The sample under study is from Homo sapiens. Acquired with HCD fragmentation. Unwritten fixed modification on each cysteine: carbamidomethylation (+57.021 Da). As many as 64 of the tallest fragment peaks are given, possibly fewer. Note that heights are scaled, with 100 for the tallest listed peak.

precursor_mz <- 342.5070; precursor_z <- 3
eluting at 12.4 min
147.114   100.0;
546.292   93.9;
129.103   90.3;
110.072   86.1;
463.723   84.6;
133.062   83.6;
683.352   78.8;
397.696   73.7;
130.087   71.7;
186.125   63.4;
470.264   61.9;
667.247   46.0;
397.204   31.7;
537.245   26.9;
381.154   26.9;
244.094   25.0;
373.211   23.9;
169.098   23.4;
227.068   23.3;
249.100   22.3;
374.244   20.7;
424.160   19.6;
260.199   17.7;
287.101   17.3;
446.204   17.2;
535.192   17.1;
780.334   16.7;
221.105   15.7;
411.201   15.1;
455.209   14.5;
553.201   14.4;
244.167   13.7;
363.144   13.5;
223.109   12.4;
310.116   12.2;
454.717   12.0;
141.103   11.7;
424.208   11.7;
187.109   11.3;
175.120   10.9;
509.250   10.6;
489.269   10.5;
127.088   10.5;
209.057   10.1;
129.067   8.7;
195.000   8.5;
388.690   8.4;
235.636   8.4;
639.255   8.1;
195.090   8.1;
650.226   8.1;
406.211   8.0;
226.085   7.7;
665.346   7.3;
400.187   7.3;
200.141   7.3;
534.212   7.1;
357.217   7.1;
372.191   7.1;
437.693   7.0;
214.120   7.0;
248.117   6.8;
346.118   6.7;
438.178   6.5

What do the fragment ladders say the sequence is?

Neutral precursor mass: 1024.499 Da, from m/z 342.5070 at charge 3+.

y series | from C-terminus | start H2O + H+ (19.018):
y1 147.114: +128.096 = K
y2 260.199: +113.085 = L/I
y3 374.244: +114.045 = N
y4 489.269: +115.025 = D
y5 546.292: +57.023 = G
y6 683.352: +137.060 = H
How far from the last y ion to MH+? 342.15 = a gap of unknown composition

Combined: {342.15}HGDNLK. These steps give only the mass of each gap. L = Leu or Ile.

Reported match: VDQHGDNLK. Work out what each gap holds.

342.15 Da is VDQ, whose residues add up to 342.154.
Its calculated mass is 1024.494 Da, and the precursor gives 1024.499.

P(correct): 0.99
Peak identities: 147.114 -> y1, 260.199 -> y2, 374.244 -> y3, 489.269 -> y4, 546.292 -> y5, 683.352 -> y6, 406.211 -> y7(2+), 463.723 -> y8(2+), 537.245 -> b5, 129.103 -> y1-H2O, 130.087 -> y1-NH3, 357.217 -> y3-NH3, 665.346 -> y6-H2O, 397.204 -> y7-H2O(2+), 397.696 -> y7-NH3(2+), 454.717 -> y8-H2O(2+), 455.209 -> y8-NH3(2+), 187.109 -> a2, 509.250 -> a5, 195.090 -> int(HG), 244.094 -> int(DQ), 287.101 -> int(GDN), 310.116 -> int(HGD), 381.154 -> int(DQH), 400.187 -> int(GDNL), 424.160 -> int(HGDN), 438.178 -> int(DQHG), 110.072 -> imm H